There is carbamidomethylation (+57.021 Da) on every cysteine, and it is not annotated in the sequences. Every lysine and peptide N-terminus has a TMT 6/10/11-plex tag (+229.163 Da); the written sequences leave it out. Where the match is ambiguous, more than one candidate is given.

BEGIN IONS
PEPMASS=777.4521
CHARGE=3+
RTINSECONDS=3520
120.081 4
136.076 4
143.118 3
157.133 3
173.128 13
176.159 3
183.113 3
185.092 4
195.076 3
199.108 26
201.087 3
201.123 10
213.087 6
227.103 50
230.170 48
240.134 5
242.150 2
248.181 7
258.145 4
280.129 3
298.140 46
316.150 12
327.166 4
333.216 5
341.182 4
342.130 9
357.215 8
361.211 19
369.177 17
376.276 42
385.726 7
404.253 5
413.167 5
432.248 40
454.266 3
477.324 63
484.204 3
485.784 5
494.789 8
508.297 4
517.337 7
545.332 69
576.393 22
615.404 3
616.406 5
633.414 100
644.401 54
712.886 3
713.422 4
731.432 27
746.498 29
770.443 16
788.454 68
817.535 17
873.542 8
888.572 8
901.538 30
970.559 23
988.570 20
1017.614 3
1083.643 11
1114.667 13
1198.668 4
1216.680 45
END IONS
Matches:
* MALVSGISLDPEAAIGVTK - high, 99%
Mods: only the fixed ones
Formula: C98[13C]8H182N22[15N]2O31S
Calculated mass: 2329.3333 Da
Mass error: +0.5 ppm
Share of listed intensity explained: 94%
Cleavages seen: 17 of 18
Protein: Syntaxin 16 (Stx16, D3Z9R7)
Measured neutral mass: 2329.334 Da
Order not shown by the fragments: L9-D10
Fragment assignments: internal IS-CO = 173.128; internal IS-H2O = 183.113; internal DP-CO = 185.092; internal PE-CO = 199.108; internal EA = 201.087; internal IS = 201.123; internal DP = 213.087; internal PE = 227.103; tag ion = 230.170; internal SGI-H2O = 240.134; internal AIG = 242.150; internal SGI = 258.145; internal PEA-H2O = 280.129; internal PEA = 298.140; internal SLD = 316.150; a1+ = 333.216; internal DPE = 342.130; internal LVSG = 357.215; b1+ = 361.211; internal PEAA = 369.177; y1+ = 376.276; a2+ = 404.253; internal DPEA = 413.167; b2+ = 432.248; y2+ = 477.324; a3+ = 517.337; b3+ = 545.332; y3+ = 576.393; y4-H2O+ = 615.404; a4+ = 616.406; y4+ = 633.414; b4+ = 644.401; b5-H2O+ = 713.422; b5+ = 731.432; y5+ = 746.498; b6-H2O+ = 770.443; b6+ = 788.454; y6+ = 817.535; a7+ = 873.542; y7+ = 888.572; b7+ = 901.538; b8-H2O+ = 970.559; b8+ = 988.570; y8+ = 1017.614; b9-H2O+ = 1083.643; y9+ = 1114.667; b10-H2O+ = 1198.668; b10+ = 1216.680

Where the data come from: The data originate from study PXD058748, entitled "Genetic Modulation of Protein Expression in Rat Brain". The sample comes from Rattus norvegicus. The sample: material: whole brain. Cleaved with trypsin. The instrument was Orbitrap Fusion, and the fragmentation method was HCD.